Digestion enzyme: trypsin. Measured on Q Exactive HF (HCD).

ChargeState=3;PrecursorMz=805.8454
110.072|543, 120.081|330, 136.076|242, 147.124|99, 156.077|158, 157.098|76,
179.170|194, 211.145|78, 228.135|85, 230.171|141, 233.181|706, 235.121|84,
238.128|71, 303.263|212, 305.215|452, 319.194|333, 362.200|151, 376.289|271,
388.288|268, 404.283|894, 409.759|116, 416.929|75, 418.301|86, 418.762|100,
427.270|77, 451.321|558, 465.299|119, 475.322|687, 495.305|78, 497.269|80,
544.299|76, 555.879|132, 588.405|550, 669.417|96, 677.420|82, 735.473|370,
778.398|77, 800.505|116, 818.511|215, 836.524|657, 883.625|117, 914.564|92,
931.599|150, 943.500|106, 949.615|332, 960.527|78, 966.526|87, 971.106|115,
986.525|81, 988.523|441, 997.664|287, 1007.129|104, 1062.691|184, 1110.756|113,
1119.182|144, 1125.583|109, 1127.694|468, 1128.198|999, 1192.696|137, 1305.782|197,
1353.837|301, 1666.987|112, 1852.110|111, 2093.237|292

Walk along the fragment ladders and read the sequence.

The neutral mass calculated from the precursor m/z 805.8454 and charge 3+ is 2414.514 Da.

Beginning at water plus a proton (19.018), read the y ions from the C-terminus:
y1 451.321: +432.303 = K(+304.21)
y2 883.625: +432.304 = K(+304.21)
y3 997.664: +114.039 = N
y4 1110.756: +113.092 = L/I
y6 1353.837: +243.081 = a gap, perhaps D + Q, or E + N, or G + W
Subtracting the last y ion from MH+: 1061.68 = unidentified residues

b ladder, read from the N-terminal end, beginning with a proton (1.007):
b1 404.283: +403.276 = V with the terminal +304.21
b2 475.322: +71.039 = A
b3 588.405: +113.083 = L/I
b4 735.473: +147.068 = F
b5 836.524: +101.051 = T
b6 949.615: +113.091 = L/I
b7 1062.691: +113.076 = L/I
b9 1305.782: +243.091 = a gap, perhaps D + Q, or E + N, or G + W

Combined: [TMTpro]-VALFTLL{243.091}LNK[TMTpro]K[TMTpro]. These steps give only the mass of each gap. I and L are not distinguished.

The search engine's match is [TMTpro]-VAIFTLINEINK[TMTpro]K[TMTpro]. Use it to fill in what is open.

243.091 = NE (calculated 243.086)
Peptide mass: 2414.508 Da (calculated).

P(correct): 0.99
Peak assignments: 404.283 b1, 475.322 b2, 836.524 b5, 451.321 y1, 588.405 b3, 305.215 whole tag, 735.473 b4, 949.615 b6, 120.081 F immonium, 1353.837 y6, 997.664 y3, 376.289 a1, 818.511 b5-H2O, 1305.782 b9, 1062.691 b7, 931.599 b6-H2O, 555.879 y4^2, 883.625 y2, 971.106 y11^2, 1110.756 y4, 914.564 y10^2, 228.135 int. IN, 677.420 y6^2